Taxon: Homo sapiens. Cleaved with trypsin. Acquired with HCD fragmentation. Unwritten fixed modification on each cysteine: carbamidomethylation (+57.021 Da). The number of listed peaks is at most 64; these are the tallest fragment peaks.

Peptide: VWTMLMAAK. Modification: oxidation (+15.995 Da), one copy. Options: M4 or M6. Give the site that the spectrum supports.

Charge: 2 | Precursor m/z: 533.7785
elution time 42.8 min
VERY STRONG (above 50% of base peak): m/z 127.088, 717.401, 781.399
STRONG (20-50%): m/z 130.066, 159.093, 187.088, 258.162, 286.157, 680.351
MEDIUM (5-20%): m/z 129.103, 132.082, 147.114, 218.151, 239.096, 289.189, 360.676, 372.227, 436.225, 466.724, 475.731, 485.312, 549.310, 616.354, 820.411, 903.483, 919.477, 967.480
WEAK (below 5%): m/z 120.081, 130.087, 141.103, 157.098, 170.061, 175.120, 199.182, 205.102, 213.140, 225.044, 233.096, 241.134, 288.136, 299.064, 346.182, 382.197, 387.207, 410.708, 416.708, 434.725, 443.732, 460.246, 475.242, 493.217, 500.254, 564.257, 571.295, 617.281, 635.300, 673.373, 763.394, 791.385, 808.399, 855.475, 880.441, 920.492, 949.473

Judged by y_4 at 436.225 and y_5 at 549.310, the fit is to M6 and not to M4. So it is M6: VWTMLM(+15.99)AAK.

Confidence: 0.99
Peak annotations:
mz,ion
129.103,y_1-H2O
130.087,y_1-NH3
147.114,y_1
159.093,immonium W
205.102,TM-CO internal
218.151,y_2
233.096,TM internal
258.162,a_2
286.157,b_2
288.136,WT internal
289.189,y_3
346.182,TML internal
372.227,y_4-CH4SO
382.197,y_7-H2O 2+
387.207,b_3
436.225,y_4
475.242,y_8-H2O 2+
475.731,y_8-NH3 2+
485.312,y_5-CH4SO
493.217,TMLM(+15.99) internal
549.310,y_5
616.354,y_6-CH4SO
680.351,y_6
717.401,y_7-CH4SO
763.394,y_7-H2O
781.399,y_7
903.483,y_8-CH4SO
949.473,y_8-H2O
967.480,y_8